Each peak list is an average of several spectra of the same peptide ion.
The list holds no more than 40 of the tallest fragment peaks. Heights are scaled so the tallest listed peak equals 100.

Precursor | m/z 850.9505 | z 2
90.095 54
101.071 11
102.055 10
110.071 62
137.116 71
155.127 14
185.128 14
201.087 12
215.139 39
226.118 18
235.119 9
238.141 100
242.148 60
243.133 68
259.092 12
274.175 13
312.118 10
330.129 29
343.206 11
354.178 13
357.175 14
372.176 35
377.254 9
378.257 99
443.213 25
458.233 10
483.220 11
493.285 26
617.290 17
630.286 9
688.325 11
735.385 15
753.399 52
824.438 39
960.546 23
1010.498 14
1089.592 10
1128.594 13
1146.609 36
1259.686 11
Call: K[Label:13C(6)15N(2)]HPQQEFLQVDTSK[Label:13C(6)15N(2)]
Chance of being right: 90%
Other contenders: nothing close
PTMs: a heavy SILAC label on K1 and a heavy SILAC label on K14
Calculated mass: 1699.8864 Da
Share of listed intensity explained: 21%
Cleavages seen: 4 of 13
Protein: ATP-dependent Clp protease ATP-binding subunit ClpX (clpX, P0A6H1)
Peak annotations:
* 137.116 = y(1)-H2O
* 110.071 = H immonium
* 443.213 = b(7)-H2O++
* 155.127 = y(1)
* 274.175 = b(2)
* 101.071 = Q immonium
* 343.206 = y(3)
* 102.055 = E immonium
* 458.233 = y(4)

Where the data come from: This sample is of Escherichia coli origin. For these spectra the fragmentation method was HCD.